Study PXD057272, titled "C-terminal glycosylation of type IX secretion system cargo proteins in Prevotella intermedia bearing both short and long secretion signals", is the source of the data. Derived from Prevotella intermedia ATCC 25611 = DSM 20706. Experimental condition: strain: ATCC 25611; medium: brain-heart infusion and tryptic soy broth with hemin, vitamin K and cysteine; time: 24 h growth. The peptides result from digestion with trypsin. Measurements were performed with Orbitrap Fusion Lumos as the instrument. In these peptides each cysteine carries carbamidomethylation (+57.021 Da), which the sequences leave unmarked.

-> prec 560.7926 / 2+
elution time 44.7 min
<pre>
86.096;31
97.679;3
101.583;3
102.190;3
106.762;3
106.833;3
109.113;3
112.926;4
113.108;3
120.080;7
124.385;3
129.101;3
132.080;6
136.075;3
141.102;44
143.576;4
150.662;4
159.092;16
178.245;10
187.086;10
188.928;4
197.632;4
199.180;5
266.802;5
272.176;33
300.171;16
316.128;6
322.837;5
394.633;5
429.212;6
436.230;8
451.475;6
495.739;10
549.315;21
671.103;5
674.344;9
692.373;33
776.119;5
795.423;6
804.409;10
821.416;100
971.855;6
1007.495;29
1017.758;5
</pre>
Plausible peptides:
1) IWEE(me)LNRF	0.90
Theoretical neutral mass: 1119.5713 Da
Explained intensity: 62%
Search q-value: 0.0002
Stretches of unproven order: N6-F8
Marked peaks: y6 821.416, y5 692.373, a2 272.176, L/I immonium 86.096, y7 1007.495, y4 549.315, b2 300.171, W immonium 159.092, y7-NH3 2+ 495.739, y3 436.230, F immonium 120.080, b3 429.212, internal-WE 316.128